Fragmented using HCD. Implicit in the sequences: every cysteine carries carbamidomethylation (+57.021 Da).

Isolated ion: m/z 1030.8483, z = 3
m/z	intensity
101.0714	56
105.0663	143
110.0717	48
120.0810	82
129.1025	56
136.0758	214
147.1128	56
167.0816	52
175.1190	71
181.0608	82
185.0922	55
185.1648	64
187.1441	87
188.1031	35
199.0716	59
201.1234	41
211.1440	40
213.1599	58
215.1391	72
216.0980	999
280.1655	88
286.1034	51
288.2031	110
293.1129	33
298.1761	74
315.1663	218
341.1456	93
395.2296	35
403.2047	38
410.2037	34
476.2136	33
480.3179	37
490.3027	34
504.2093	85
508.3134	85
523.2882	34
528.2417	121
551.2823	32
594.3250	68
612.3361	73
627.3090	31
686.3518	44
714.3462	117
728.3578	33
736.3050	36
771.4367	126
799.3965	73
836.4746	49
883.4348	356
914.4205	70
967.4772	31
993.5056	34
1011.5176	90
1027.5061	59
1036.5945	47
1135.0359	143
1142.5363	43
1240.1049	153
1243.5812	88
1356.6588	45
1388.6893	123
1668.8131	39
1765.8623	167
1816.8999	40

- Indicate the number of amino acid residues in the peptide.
  28 residues long.

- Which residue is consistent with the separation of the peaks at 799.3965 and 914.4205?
  The match is aspartate (D): gap 115.0240, residue mass 115.0269.

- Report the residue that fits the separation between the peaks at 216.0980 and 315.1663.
  The two peaks differ by 99.0683; this matches valine (V), residue mass 99.0684.

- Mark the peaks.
  y(1) +K 147.1128, y(4) +HED 528.2417, y(5) +V 627.3090, y(6) +T 728.3578, y(7) +A 799.3965, y(8) +D 914.4205, y(9) +L 1027.5061, y(10) +D 1142.5363, y(11) +T 1243.5812, y(12) +I 1356.6588, y(15) +PSQ 1668.8131, y(16) +P 1765.8623, y(16)++ 883.4348, y(20)++ 1135.0359, y(22)++ +PL 1240.1049, y(25)++ +PSL 1388.6893, b(2) +SQ 216.0980, b(3) +V 315.1663, b(6) +PSL 612.3361, y(1)-H2O 129.1025, b(2)-NH3 199.0716, b(6)-H2O 594.3250, a(2) 188.1031, PS-H2O internal 167.0816, PS internal 185.0922, IT-CO internal 187.1441, SL internal 201.1234, LP internal 211.1440, IT internal 215.1391, PSL-H2O internal 280.1655, PSL internal 298.1761, PDQ internal 341.1456, PSLP internal 395.2296, PPSQ internal 410.2037, PDQY internal 504.2093, PSLPL internal 508.3134, PPSQI internal 523.2882, PLPDQ internal 551.2823, PLPDQY internal 714.3462, imm Q 101.0714, imm H 110.0717, imm Y 136.0758

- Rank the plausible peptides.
  SQVPSLPLPDQYPPSQITDLDATVHEDK 99%

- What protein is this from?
  Calcium-activated chloride channel regulator 4 (CLCA4, Q14CN2), residues 742 to 769.

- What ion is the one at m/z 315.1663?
  At m/z 315.1663 the ion is b(3), which denotes the first 3 residues (SQV), charge 1+.